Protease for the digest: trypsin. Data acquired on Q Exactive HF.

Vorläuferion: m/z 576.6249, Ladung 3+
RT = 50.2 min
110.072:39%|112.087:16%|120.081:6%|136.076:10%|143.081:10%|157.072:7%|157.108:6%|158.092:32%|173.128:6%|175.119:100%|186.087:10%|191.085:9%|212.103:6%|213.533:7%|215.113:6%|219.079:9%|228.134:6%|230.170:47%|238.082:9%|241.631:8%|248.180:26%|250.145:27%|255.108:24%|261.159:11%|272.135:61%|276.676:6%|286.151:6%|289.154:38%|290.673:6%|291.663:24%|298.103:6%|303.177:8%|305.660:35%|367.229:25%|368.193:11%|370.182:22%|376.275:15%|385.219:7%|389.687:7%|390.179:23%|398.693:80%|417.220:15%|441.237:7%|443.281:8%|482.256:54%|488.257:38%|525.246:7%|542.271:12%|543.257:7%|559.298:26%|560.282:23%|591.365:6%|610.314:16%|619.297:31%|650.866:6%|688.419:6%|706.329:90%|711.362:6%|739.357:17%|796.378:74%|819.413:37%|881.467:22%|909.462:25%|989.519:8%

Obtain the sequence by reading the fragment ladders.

The precursor appears at m/z 576.6249 with charge 3+; its neutral mass is 1726.853 Da.

Beginning at water plus a proton (19.018), read the y ions from the C-terminus:
y1 175.119: +156.101 = R
y 303.177: +128.058 = maybe Q, or A + G; order not shown
y 417.220: +114.043 = N
y 488.257: +71.037 = A
y 619.297: +131.040 = M
y 706.329: +87.032 = S
y 819.413: +113.084 = L/I
y 989.519: +170.106 = maybe A + V, or G + L/I; order not shown
From the final y ion to the whole peptide (MH+): 738.34 = a stretch of undetermined residues

Here is the b series, read from the N-terminus and starting from a proton (1.007):
b1 367.229: +366.222 = H with the terminal +229.16
b2 482.256: +115.027 = D
b3 610.314: +128.058 = Q
b4 739.357: +129.043 = E
b5 796.378: +57.021 = G
b6 909.462: +113.084 = L/I

Partial sequence: [TMT6plex]-HDQEGLLSMAN[128.058]R. L is written for L/I.

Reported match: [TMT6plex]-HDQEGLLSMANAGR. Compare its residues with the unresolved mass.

128.058 = AG (calculated 128.059)
Its calculated mass is 1726.862 Da, and the precursor gives 1726.853.

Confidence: 99%
Labelled peaks:
| m/z | ion |
|---|---|
| 110.072 | Imm-H |
| 112.087 | Imm-R-NH3 |
| 157.108 | y1-H2O |
| 158.092 | y1-NH3 |
| 175.119 | y1 |
| 186.087 | internal-AN |
| 191.085 | internal-SM-CO |
| 215.113 | y2-NH3 |
| 219.079 | internal-SM |
| 230.170 | cleaved tag |
| 241.631 | b2++ |
| 286.151 | y3-NH3 |
| 303.177 | y3 |
| 305.660 | b3++ |
| 367.229 | b1 |
| 370.182 | b4++ |
| 389.687 | b5-H2O++ |
| 390.179 | b5-NH3++ |
| 398.693 | b5++ |
| 417.220 | y4 |
| 482.256 | b2 |
| 488.257 | y5 |
| 610.314 | b3 |
| 619.297 | y6 |
| 706.329 | y7 |
| 711.362 | a4 |
| 739.357 | b4 |
| 796.378 | b5 |
| 819.413 | y8 |
| 881.467 | a6 |
| 909.462 | b6 |
| 989.519 | y10 |